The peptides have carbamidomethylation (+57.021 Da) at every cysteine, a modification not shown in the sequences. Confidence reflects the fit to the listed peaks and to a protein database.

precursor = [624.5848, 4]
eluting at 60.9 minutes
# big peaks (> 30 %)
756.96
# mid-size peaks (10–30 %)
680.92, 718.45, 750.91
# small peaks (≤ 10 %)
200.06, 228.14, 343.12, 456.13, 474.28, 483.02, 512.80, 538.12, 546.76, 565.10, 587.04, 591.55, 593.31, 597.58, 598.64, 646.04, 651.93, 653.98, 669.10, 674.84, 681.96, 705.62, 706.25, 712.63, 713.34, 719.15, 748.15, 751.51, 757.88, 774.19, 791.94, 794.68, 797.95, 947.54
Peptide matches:
* NLDLSYNKLQTLQSEQFKGLR (99%)
Chemical formula: C110H179N31O35
Theoretical neutral mass: 2494.3180 Da
Mass error: -3.2 ppm
Matched intensity: 67%
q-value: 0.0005
Neutral mass: 2494.310 Da
Order not fixed by the main ion series: D3-L4, N7-Q10, T11-L12, Q13-R21
Matched peaks: a2 (200.06), b2 (228.14), y9(2+) (546.76), y15(3+) (597.58), y16(3+) (651.93), y11(2+) (653.98), y17(3+) (680.92), y19-H2O(3+) (750.91), y19(3+) (756.96), y20(3+) (794.68)

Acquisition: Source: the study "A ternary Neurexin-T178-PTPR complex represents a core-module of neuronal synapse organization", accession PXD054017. The study covers Mus musculus and Rattus norvegicus. Sample details: material: brain membrane fraction; treatment: affinity purification with anti-NRX1-3; method: Orbitrap Elite, CID top10. For digestion, trypsin was used. Tandem mass spectra were obtained by CID. Fragments were measured at unit resolution, so match them within 0.5 m/z.